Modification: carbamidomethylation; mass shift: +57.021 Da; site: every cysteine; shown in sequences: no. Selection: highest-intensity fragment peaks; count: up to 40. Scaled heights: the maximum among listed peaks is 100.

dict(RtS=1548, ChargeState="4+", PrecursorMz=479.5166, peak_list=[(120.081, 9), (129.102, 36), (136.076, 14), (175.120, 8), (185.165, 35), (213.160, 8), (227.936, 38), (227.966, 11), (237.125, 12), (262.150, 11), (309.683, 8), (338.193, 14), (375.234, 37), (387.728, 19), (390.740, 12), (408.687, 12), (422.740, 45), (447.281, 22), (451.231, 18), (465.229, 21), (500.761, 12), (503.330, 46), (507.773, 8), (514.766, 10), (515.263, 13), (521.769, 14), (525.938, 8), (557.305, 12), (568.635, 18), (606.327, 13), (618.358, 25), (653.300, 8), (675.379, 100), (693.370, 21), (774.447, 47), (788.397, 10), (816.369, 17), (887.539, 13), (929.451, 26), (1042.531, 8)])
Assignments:
175.120  y1
262.150  y2
375.234  y3
503.330  y4
618.358  y5
309.683  y5^2
675.379  y6
338.193  y6^2
774.447  y7
387.728  y7^2
887.539  y8
213.160  b2
514.766  b9^2
185.165  a2
136.076  immonium Y
515.263  b9^2 isotope
Proposed peptides: {"VLKSHGQDYLVGN[+0.9840]KLSR": 0.99}
Mods: deamidation on N13; Calculated mass: 1914.0323 Da; Bonds covered: 9 of 16; Protein: Glutathione S-transferase (LOC101714852, G5BC72); Position in protein: 139-155; Protein's organism: Heterocephalus glaber; Measured neutral mass: 1914.037 Da; Order not shown by the fragments: V1-L2, K3-Y9

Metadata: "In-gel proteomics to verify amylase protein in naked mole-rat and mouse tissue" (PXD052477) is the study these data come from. The study's record names Mus musculus and Heterocephalus glaber. Sample conditions: extract: in-gel tryptic digest. The protein sample was treated with trypsin for digestion. Spectra were recorded on Orbitrap Exploris 480 using HCD fragmentation.